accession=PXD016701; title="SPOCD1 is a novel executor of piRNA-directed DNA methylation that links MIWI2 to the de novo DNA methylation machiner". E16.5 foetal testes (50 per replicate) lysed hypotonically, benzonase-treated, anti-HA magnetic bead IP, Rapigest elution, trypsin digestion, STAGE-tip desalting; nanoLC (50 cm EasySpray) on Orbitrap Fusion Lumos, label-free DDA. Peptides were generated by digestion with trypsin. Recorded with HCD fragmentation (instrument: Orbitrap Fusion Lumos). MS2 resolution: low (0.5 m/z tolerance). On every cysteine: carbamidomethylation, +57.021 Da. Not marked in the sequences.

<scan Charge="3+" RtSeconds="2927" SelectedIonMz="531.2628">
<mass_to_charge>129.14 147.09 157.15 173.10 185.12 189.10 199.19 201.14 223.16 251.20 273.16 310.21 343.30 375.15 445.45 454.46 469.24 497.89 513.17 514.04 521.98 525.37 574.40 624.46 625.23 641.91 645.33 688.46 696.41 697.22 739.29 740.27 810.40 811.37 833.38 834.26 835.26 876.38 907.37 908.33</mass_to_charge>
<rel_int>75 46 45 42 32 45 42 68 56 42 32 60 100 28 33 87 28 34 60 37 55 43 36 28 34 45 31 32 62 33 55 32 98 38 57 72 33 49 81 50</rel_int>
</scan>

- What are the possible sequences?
  TDKKPDPANWEYK (almost certain, 99%)

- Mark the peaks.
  {"y1 +K": 147.09, "y2 +Y": 310.21, "y4 +WE": 625.23, "y5 +N": 739.29, "y6 +A": 810.40, "y7 +P": 907.37, "y7++": 454.46, "y10++ +KPD": 624.46, "y11++ +K": 688.46, "y12+++ +D": 497.89, "b3++ +TDK": 173.10, "b6++ +KPD": 343.30, "b11++": 641.91, "a2": 189.10, "prec-H2O+++": 525.37, "y5 iso1": 740.27, "y6 iso1": 811.37, "y7 iso1": 908.33}

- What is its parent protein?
  Nuclear exosome regulator NRDE2 (Nrde2, Q80XC6), residues 173 to 185.

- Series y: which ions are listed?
  y1, y2, y4, y5, y6, y7, y10, y11 and y12.

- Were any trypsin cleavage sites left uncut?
  The missed-cleavage count is 1, with no cut after K3.